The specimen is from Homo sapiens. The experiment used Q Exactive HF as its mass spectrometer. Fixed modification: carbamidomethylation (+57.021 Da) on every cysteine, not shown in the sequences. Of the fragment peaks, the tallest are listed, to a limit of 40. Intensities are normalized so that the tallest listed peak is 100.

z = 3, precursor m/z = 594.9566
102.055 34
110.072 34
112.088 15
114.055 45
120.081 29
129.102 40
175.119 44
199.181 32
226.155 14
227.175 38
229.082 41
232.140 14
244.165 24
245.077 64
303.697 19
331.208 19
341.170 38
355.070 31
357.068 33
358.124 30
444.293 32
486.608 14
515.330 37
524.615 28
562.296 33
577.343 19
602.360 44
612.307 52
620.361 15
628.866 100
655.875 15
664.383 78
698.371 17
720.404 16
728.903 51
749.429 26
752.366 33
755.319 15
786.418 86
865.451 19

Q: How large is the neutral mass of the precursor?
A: That works out to 1781.848 Da: (m/z − 1.00728) × 3.

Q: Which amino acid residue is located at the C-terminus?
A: Arginine [R].

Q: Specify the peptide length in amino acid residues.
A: A total of 16 residues.

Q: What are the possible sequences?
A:
- [Acetyl]-ADEAPRKGS[Phospho]FSALVGR, secure

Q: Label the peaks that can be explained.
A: 175.12 [y1], 232.14 [y2], 331.21 [y3], 444.29 [y4], 515.33 [y5], 602.36 [y6], 749.43 [y7], 114.06 [b1], 229.08 [b2], 358.12 [b3], 628.87 [y12-H3PO4(2+)], 664.38 [y13-H3PO4(2+)], 728.90 [y14-H3PO4(2+)], 786.42 [y15-H3PO4(2+)], 562.30 [precursor-H3PO4(3+)], 245.08 [int(DE)], 102.06 [immonium E], 112.09 [immonium R-NH3], 120.08 [immonium F]